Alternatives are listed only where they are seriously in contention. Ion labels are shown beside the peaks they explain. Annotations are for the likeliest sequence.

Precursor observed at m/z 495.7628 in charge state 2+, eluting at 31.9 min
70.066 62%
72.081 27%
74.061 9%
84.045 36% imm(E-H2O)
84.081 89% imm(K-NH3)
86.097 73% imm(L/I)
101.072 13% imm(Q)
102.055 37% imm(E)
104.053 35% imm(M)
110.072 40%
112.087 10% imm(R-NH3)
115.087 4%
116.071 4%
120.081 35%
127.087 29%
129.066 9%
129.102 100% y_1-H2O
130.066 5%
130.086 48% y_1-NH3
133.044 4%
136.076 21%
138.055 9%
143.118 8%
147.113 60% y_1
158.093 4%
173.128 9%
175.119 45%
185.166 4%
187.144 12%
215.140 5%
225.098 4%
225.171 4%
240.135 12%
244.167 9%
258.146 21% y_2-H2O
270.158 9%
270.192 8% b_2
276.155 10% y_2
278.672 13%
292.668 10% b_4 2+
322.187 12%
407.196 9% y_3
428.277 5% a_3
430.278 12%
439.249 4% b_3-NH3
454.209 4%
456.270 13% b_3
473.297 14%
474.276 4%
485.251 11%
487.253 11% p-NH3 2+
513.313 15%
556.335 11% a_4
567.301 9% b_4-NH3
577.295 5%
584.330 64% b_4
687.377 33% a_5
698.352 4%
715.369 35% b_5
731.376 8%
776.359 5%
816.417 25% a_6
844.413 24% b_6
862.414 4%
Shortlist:
1. RLWQMEK (confident, 99%)
Modified residues: none
Monoisotopic mass: 989.5117 Da
Bond coverage: 5 of 6
From protein: Methenyltetrahydrofolate synthase domain-containing protein (DPMN_070751, A0A9D3Z3N2)
Protein's organism: Dreissena polymorpha
Observed mass: 989.511 Da
Order not shown by the fragments: R1-L2

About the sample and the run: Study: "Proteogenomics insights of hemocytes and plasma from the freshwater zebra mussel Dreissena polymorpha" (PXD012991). Sample organism: Dreissena polymorpha. Protein digestion was performed with trypsin. Recorded on Q Exactive.